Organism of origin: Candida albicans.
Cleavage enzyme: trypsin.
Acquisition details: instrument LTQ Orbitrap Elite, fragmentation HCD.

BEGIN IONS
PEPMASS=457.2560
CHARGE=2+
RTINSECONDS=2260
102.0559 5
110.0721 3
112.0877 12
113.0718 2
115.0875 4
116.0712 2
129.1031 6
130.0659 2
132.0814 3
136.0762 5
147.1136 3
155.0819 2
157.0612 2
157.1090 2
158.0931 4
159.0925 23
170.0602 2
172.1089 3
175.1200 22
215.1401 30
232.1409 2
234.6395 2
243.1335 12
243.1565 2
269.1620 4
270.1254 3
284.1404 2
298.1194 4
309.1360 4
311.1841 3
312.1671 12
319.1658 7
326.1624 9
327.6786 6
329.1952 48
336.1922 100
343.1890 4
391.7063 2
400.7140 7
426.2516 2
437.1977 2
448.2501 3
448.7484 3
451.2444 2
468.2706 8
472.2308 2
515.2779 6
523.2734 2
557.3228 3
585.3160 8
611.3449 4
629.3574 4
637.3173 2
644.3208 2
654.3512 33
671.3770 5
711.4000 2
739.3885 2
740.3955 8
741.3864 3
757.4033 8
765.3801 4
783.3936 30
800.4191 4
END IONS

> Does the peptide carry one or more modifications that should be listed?
No, there is none to report.

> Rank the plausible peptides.
IEWRPGR (0.99)

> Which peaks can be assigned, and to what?
175.12: y1, 232.14: y2, 329.20: y3, 671.38: y5, 336.19: y5^2, 800.42: y6, 400.71: y6^2, 243.13: b2, 585.32: b4, 739.39: b6, 157.11: y1-H2O, 158.09: y1-NH3, 311.18: y3-H2O, 312.17: y3-NH3, 468.27: y4-NH3, 234.64: y4-NH3^2, 654.35: y5-NH3, 327.68: y5-NH3^2, 783.39: y6-NH3, 391.71: y6-H2O^2, 215.14: a2, 557.32: a4, 711.40: a6, 448.25: prec-H2O^2, 155.08: internal-PG, 343.19: internal-WR, 472.23: internal-EWR, 102.06: imm(E), 112.09: imm(R-NH3), 159.09: imm(W)

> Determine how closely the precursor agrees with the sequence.
Calc. m/z 457.2538, error +4.9 ppm.

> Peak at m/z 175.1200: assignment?
m/z 175.1200 is labelled y1, which refers to the last residue (R), charge 1+.